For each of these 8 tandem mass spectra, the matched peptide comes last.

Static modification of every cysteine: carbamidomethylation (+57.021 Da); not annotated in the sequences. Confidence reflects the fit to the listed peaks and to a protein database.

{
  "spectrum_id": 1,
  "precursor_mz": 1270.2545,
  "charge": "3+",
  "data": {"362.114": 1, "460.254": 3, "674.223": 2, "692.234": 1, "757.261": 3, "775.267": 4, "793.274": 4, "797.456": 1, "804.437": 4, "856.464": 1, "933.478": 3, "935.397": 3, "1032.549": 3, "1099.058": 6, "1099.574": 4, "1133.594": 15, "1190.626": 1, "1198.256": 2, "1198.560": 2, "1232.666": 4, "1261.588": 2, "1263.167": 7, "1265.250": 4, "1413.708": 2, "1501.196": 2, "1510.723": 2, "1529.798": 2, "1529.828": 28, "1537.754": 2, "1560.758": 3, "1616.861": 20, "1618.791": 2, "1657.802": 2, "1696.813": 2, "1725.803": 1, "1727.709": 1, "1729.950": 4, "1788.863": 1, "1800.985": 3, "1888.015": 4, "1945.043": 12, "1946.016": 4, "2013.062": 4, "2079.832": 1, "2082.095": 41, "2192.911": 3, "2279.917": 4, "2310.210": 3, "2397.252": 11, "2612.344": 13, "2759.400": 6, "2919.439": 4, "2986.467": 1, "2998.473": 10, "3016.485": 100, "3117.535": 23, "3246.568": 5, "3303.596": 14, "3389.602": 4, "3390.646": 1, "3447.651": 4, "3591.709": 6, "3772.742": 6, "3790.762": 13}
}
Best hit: GCGSGSGETPCFSGASIDHGSALSPSLVTVETSRPTSR
Conf.: confident, 99%
Matched peaks: b4 362.11, y4 460.25, b8-18 674.22, b8 692.23, b9-18 775.27, b9 793.27, y7 804.44, y16-18^2 856.46, y8 933.48, y9 1032.55, y21^2 1099.06, y21^2 iso1 1099.57, y10 1133.59, y23-17^2 1190.63, y11 1232.67, y25^2 1263.17, y14 1529.83, y15 1616.86, y16 1729.95, y17 1800.99, y18 1888.02, y19 1945.04, y19 iso1 1946.02, b22 2079.83, y20 2082.10, b23 2192.91, b24 2279.92, y22 2310.21, y23 2397.25, y26 2612.34, y27 2759.40, y28 2919.44, y29-18 2998.47, y29 3016.49, y30 3117.54, y31 3246.57, y32 3303.60, y33 3390.65, y34 3447.65, y36 3591.71

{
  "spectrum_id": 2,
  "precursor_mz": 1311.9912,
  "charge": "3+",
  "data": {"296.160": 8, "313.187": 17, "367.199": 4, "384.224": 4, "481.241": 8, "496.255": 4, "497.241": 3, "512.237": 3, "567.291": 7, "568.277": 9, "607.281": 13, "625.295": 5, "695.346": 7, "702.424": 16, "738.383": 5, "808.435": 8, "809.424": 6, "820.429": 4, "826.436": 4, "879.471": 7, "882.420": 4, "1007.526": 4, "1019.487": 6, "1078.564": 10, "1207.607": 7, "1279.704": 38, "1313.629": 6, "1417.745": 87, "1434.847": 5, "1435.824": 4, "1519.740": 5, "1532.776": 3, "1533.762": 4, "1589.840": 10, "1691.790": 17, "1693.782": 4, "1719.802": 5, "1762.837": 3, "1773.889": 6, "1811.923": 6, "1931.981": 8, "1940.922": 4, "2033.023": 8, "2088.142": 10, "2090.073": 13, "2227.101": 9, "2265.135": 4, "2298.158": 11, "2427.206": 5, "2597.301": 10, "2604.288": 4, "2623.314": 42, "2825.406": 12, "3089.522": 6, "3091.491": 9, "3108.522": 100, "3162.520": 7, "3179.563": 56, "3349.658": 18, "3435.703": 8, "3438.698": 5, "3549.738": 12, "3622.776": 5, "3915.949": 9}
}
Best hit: QALANSGLAPADIDAVEAHGTGTALGDPIEAQALQATYGR
Conf.: confident, 99%
Matched peaks: b3-17 296.16, b3 313.19, b4-17 367.20, b4 384.22, b5-17 481.24, y4 496.26, PADID internal 512.24, y5 567.29, b6-17 568.28, b7-17 625.30, y6 695.35, b8-17 738.38, y7 808.44, b9-17 809.42, b9 826.44, y8 879.47, y9 1007.53, y10 1078.56, y11 1207.61, y13 1417.75, b32-17^2 1519.74, y14 1532.78, y14 iso1 1533.76, y17 1773.89, y19 1931.98, y20 2033.02, y21 2090.07, y22 2227.10, y23 2298.16, y24 2427.21, y26 2597.30, y28 2825.41, y31-17 3091.49, y31 3108.52, y32-17 3162.52, y32 3179.56, y34 3349.66, b36 3438.70

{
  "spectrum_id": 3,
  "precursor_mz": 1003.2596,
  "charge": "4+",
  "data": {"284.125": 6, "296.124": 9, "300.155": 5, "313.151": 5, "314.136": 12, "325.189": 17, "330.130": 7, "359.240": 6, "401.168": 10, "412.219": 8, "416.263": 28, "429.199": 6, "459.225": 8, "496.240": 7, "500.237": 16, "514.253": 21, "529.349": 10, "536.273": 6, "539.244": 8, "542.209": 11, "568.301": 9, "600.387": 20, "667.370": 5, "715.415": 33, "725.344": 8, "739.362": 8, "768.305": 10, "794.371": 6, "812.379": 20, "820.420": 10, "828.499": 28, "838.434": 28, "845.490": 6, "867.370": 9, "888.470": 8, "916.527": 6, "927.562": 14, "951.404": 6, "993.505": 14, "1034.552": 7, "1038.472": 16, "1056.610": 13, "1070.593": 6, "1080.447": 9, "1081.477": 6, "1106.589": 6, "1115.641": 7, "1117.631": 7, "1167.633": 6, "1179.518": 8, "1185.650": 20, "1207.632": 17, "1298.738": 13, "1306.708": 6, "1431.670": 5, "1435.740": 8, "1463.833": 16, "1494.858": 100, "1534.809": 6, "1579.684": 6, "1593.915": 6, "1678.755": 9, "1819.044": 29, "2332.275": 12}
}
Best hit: VAEEAPAGSPEPDAEEVPDTLSPQVPVIEEVLDAIGIAR
Conf.: confident, 99%
Matched peaks: PDA internal 284.13, SPE-18 internal 296.12, b3 300.16, SPQ internal 313.15, SPE internal 314.14, PQV internal 325.19, AEE internal 330.13, y3 359.24, AEEA internal 401.17, SPQV internal 412.22, y4 416.26, b4 429.20, b5 500.24, PDTLS internal 514.25, y5 529.35, PAGSPE internal 539.24, PDAEE internal 542.21, PVIEE internal 568.30, y6 600.39, PVIEEV internal 667.37, y7 715.42, b8 725.34, b9-18 794.37, b9 812.38, y8 828.50, y9 927.56, b11 1038.47, y10 1056.61, y11-18 1167.63, y11 1185.65, y12 1298.74, y14 1494.86, b16 1579.68, y15 1593.92, b17 1678.76, y17 1819.04, y22 2332.28

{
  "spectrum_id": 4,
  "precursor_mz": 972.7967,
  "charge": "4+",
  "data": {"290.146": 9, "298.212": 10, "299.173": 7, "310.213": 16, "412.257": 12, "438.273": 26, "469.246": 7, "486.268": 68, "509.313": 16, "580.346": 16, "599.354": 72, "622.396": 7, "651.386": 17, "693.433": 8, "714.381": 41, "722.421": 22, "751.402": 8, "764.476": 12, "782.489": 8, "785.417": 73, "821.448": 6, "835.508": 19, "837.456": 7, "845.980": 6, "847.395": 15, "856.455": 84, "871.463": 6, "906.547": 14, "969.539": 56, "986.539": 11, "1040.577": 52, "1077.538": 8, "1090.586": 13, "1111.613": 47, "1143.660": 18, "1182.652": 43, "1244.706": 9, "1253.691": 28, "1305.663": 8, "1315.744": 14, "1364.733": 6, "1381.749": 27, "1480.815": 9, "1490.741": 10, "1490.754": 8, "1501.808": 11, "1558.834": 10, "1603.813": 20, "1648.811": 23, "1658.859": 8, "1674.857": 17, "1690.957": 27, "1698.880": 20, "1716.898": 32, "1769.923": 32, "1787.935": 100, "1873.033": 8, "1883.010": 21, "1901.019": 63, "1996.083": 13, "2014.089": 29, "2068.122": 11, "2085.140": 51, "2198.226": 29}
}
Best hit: IALNPLLDHGVTAGEGTGALLALPLVQAAAALAADLPVRD
Conf.: confident, 99%
Matched peaks: y2 290.15, b3 298.21, ALN internal 299.17, PLV internal 310.21, b4 412.26, LNPL internal 438.27, y4-17 469.25, y4 486.27, b5 509.31, PLVQAA internal 580.35, y5 599.35, b6 622.40, y6 714.38, b15^2 751.40, y7 785.42, y17^2 845.98, y8 856.46, y9 969.54, y10 1040.58, y11 1111.61, b11 1143.66, y12 1182.65, b12 1244.71, y13 1253.69, b13 1315.74, y14-17 1364.73, y14 1381.75, y15 1480.82, b15 1501.81, b16 1558.83, y17 1690.96, b18-18 1698.88, b18 1716.90, b19-18 1769.92, b19 1787.94, a20 1873.03, b20-18 1883.01, b20 1901.02, b21-18 1996.08, b21 2014.09, b22-17 2068.12, b22 2085.14, b23 2198.23

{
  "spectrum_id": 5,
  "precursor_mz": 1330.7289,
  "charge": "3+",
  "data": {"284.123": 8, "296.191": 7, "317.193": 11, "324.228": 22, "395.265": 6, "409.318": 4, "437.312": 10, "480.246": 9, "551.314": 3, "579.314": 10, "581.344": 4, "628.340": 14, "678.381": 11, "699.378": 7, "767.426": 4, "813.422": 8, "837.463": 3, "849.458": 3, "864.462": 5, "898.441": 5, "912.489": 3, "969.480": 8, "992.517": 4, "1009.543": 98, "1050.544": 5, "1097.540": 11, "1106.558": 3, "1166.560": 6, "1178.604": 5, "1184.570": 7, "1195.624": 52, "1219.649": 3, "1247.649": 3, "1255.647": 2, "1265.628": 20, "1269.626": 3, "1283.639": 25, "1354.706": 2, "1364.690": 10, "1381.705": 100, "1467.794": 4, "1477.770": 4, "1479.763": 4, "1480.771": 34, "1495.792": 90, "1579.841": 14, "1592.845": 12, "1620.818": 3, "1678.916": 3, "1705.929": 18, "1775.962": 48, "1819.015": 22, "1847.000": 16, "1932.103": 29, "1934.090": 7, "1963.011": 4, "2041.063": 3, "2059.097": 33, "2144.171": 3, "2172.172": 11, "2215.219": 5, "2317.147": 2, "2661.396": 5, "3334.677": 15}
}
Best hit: LYGEAINHAQSVVLPLLLPDAPVVVWWPVNAPVDAAR
Conf.: confident, 99%
Matched peaks: PDA internal 284.12, y3 317.19, LPL internal 324.23, PVVV internal 395.27, LPLL internal 437.31, PDAPV internal 480.25, PDAPVV internal 579.31, PVVVW internal 581.34, y6 628.34, y7 699.38, PVVVWW internal 767.43, y8 813.42, b8 898.44, y9 912.49, b9 969.48, y10-17 992.52, y10 1009.54, b10 1097.54, b11-18 1166.56, y11-17 1178.60, b11 1184.57, y11 1195.62, a12 1255.65, b12-18 1265.63, b12 1283.64, b13-18 1364.69, y12 1381.71, a14 1467.79, b14-18 1477.77, y13 1480.77, b14 1495.79, y14 1579.84, b15 1592.85, y15 1678.92, b16 1705.93, y16 1775.96, b17 1819.02, y17 1847.00, b18 1932.10, y19-18 2041.06, b20 2144.17, y20 2172.17, b21 2215.22

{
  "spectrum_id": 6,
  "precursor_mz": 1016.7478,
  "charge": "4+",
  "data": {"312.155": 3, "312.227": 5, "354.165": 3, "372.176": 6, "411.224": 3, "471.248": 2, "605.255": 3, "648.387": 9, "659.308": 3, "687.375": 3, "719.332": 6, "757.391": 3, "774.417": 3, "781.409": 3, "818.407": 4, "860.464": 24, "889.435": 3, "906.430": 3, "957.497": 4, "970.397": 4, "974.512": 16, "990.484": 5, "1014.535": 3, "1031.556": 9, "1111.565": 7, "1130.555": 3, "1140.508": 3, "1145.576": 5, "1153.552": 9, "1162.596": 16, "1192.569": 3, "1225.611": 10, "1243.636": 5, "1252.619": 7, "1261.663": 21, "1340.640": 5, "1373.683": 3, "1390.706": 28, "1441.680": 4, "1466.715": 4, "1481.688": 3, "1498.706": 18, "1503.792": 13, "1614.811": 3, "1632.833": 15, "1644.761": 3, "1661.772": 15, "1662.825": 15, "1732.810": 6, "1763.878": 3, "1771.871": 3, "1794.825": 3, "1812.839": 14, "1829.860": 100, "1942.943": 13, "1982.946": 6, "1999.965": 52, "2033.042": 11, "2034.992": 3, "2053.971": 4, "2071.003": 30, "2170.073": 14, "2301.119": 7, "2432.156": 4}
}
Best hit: VVLFNNSSLGMVELEMMVAGLPAYGTDNHNPDFAAIAR
Conf.: confident, 99%
Matched peaks: b3 312.23, ELE-18 internal 354.17, ELE internal 372.18, VELE internal 471.25, PAYGTD internal 605.26, y6 648.39, b7-17 757.39, b7 774.42, y8 860.46, y17-18^2 906.43, b9-17 957.50, b10-17 1014.54, b10 1031.56, y10 1111.57, b11-17 1145.58, b11 1162.60, y11 1225.61, b12 1261.66, y12 1340.64, b13-17 1373.68, b13 1390.71, y13 1441.68, y14-17 1481.69, y14 1498.71, b14 1503.79, b15-18 1614.81, b15 1632.83, y15 1661.77, y16 1732.81, b16 1763.88, y34-17^2 1794.83, y17-17 1812.84, y17 1829.86, y18 1942.94, y37^2 1982.95, y19 1999.97, y20-17 2053.97, y20 2071.00, y21 2170.07, y22 2301.12, y23 2432.16

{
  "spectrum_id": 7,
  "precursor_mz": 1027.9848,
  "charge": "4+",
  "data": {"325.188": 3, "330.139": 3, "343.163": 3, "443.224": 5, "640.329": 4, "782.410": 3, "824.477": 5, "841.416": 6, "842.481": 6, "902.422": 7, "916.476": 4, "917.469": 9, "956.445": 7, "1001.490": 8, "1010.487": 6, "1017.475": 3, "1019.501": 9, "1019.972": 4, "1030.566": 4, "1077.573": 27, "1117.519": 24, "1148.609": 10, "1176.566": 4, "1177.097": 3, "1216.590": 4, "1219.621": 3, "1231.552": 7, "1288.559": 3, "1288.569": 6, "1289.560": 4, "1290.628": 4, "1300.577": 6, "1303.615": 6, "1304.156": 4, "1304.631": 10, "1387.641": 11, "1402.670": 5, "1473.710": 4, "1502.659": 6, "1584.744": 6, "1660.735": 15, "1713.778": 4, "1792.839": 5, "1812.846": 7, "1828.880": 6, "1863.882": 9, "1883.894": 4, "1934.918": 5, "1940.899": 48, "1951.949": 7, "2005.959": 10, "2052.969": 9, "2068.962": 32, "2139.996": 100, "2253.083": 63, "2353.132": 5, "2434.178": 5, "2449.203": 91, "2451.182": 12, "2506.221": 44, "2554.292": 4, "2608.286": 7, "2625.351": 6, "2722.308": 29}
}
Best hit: VTGCTVHFVDDGVDTGPVIAQGAVEIRDEDDESALHER
Conf.: confident, 99%
Matched peaks: y7 841.42, b8 902.42, y8 956.45, b9 1001.49, y21^2 1176.57, y22-17^2 1216.59, b11 1231.55, b12 1288.56, b12 iso1 1289.56, y36^3 1303.62, y24^2 1304.16, b13 1387.64, y26-17^2 1402.67, b14 1502.66, y13 1584.74, b16 1660.74, y14 1713.78, y15 1812.85, y16 1883.89, y17 1940.90, b19-18 1951.95, y18 2068.96, y19 2140.00, y20 2253.08, y22 2449.20, y23 2506.22, y25 2722.31

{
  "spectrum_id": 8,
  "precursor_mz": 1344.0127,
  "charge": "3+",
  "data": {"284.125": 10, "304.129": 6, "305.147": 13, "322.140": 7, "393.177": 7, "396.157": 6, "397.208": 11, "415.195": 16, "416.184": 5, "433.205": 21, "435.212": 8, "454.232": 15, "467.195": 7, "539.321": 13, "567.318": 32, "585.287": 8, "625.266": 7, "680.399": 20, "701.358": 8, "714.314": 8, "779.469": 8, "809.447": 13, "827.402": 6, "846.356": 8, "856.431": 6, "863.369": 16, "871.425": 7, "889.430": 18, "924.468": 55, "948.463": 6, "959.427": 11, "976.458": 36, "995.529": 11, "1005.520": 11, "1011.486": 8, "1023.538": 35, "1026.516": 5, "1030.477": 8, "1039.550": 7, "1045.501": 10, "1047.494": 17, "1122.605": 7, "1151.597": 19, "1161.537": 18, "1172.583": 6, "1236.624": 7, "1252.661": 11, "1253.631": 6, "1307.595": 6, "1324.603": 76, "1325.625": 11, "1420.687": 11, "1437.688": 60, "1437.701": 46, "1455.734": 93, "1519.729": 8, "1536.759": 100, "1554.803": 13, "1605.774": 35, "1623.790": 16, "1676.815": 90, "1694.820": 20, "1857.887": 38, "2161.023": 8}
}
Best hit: FMGVNDQAIANYLVSAYYSAAILVPDALGILEDVQTGQ
Conf.: fairly confident, 90%
Matched peaks: PDA internal 284.13, SAY-18 internal 304.13, y3 305.15, SAY internal 322.14, YSAA internal 393.18, PDAL internal 397.21, y4-18 415.20, y4 433.21, PDALG internal 454.23, PDALGI internal 567.32, b8 863.37, y8-18 871.43, y8 889.43, a9 948.46, b9-17 959.43, b9 976.46, b10-17 1030.48, b10 1047.49, b11 1161.54, b12 1324.60, b12 iso1 1325.63, b13 1437.69, y14 1455.73, b14-17 1519.73, b14 1536.76, y15 1554.80, b15-18 1605.77, b15 1623.79, b16-18 1676.82, b16 1694.82, b17 1857.89, b20-18 2161.02

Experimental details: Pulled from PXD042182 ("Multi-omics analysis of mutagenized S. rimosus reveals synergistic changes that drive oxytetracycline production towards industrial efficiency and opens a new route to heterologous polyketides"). The specimen is from Streptomyces rimosus subsp. rimosus. The peptides result from digestion with trypsin. Recorded on Q Exactive HF. The software merged each recognised isotope cluster into one peak at charge 1.